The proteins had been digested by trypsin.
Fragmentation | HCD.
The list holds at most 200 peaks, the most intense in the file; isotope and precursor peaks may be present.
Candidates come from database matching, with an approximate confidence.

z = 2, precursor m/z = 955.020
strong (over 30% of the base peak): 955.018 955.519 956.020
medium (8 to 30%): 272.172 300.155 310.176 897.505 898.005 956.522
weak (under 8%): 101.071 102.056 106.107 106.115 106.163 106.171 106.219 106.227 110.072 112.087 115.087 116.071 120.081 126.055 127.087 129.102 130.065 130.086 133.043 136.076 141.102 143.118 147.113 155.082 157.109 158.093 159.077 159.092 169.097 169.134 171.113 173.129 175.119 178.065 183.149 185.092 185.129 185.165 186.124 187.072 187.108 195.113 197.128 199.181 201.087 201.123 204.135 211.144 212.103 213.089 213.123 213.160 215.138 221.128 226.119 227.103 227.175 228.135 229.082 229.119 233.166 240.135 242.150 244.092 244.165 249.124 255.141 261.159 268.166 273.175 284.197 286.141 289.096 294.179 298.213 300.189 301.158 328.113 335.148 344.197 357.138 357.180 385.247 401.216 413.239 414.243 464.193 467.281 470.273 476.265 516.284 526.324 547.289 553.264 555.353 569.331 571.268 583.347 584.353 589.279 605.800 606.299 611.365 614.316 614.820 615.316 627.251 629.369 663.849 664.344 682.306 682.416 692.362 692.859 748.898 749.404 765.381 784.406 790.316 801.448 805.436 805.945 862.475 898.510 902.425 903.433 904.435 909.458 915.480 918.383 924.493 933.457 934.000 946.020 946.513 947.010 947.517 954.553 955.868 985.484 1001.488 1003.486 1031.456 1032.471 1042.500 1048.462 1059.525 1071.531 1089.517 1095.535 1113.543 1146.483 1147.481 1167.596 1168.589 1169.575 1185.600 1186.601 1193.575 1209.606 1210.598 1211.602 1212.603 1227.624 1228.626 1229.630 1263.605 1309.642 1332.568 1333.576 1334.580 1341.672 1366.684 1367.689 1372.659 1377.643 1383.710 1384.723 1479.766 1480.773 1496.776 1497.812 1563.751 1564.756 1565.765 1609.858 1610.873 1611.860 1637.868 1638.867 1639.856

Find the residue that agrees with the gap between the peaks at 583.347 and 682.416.
Peak-to-peak difference 99.069; matches valine (V), residue mass 99.068.

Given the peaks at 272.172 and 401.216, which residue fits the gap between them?
Gap: 129.044 | Match: glutamate (E) | Residue mass: 129.043

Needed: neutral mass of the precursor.
Neutral mass: 1908.025 Da; formula: (m/z − 1.00728) × 2.

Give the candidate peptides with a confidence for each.
DALLLGVPAGSNPFREPR
Match confidence: 99%

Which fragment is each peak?
y1+ +R: 175.12
y2+ +P: 272.17
y3+ +E: 401.22
y7+: 915.48
y9+ +GS: 1059.53
y11+ +PA: 1227.62
y11++: 614.32
y12++ +V: 663.85
y13+ +G: 1383.71
y13++: 692.36
y14++ +L: 748.90
y17++ +ALL: 897.51
b2+ +DA: 187.07
b3+ +L: 300.16
b4+ +L: 413.24
b5+ +L: 526.32
b6+ +G: 583.35
b7+ +V: 682.42
b16+: 1637.87
y1-H2O+: 157.11
y1-NH3+: 158.09
y6-NH3+: 784.41
y8-NH3+: 985.48
y9-NH3+: 1042.50
y10-NH3+: 1113.54
y11-H2O+: 1209.61
y11-NH3+: 1210.60
y11-NH3++: 605.80
y13-NH3+: 1366.68
y14-NH3+: 1479.77
a2+: 159.08
a4+: 385.25
a6+: 555.35
prec-H2O++: 946.02
prec-NH3++: 946.51
prec++: 955.02
int PA-CO: 141.10
int LG-CO: 143.12
int PA: 169.10
int VP-CO: 169.13
int LG: 171.11
int AL: 185.13
int VP: 197.13
int LL-CO: 199.18
int NP: 212.10
int PAG: 226.12
int EP: 227.10
int LL: 227.18
int VPA: 268.17
int LLG: 284.20
int ALL: 298.21
imm(E): 102.06
imm(R-NH3): 112.09
imm(F): 120.08
y2+ 13C: 273.18
b3+ 13C: 301.16
b4+ 13C: 414.24
b6+ 13C: 584.35
y11-NH3++ 13C: 606.30
y11++ 13C: 614.82
y11++ 13C2: 615.32
y13++ 13C: 692.86
y14++ 13C: 749.40
y17++ 13C: 898.01
y17++ 13C2: 898.51
prec-NH3++ 13C: 947.01
prec-NH3++ 13C2: 947.52
prec++ 13C: 955.52
prec++ 13C2: 956.02
prec++ 13C3: 956.52
y11-NH3+ 13C: 1211.60
y11-NH3+ 13C2: 1212.60
y11+ 13C: 1228.63
y11+ 13C2: 1229.63
y13-NH3+ 13C: 1367.69
y13+ 13C: 1384.72
y14-NH3+ 13C: 1480.77
b16+ 13C: 1638.87
b16+ 13C2: 1639.86
Likely also present: WTC[Carbamidomethyl]QWDLQYYEC[Carbamidomethyl]R, 2+, precursor 954.40. Ions: y2+ 335.15, y3+ 464.19, y5+ 790.32, y6+ 918.38, y7+ 1031.46, y8+ 1146.48, y9+ 1332.57